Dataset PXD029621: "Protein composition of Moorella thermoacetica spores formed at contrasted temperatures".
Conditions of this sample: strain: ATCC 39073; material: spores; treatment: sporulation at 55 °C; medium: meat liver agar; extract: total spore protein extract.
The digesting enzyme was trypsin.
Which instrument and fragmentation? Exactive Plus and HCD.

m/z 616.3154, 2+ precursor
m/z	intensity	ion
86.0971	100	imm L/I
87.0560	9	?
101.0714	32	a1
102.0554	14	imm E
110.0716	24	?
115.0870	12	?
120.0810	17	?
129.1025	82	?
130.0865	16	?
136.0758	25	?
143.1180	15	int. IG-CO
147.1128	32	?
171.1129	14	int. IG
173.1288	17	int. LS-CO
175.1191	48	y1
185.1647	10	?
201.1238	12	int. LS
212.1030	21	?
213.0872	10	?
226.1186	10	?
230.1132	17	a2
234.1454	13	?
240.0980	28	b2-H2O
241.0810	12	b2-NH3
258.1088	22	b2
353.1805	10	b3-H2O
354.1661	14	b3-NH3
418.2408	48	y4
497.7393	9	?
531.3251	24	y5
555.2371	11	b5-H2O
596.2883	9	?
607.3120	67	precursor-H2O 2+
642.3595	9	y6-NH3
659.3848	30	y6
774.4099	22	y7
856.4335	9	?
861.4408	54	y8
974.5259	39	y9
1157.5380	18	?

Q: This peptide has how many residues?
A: Length: 11 residues.

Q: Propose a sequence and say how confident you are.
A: QELSDQIGSVR
P(correct): 99%
Close rivals: none found

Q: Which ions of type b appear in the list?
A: b2.

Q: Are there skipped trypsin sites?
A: None.

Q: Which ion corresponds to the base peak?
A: That's imm L/I at m/z 86.0971, in other words the immonium ion of leucine or isoleucine.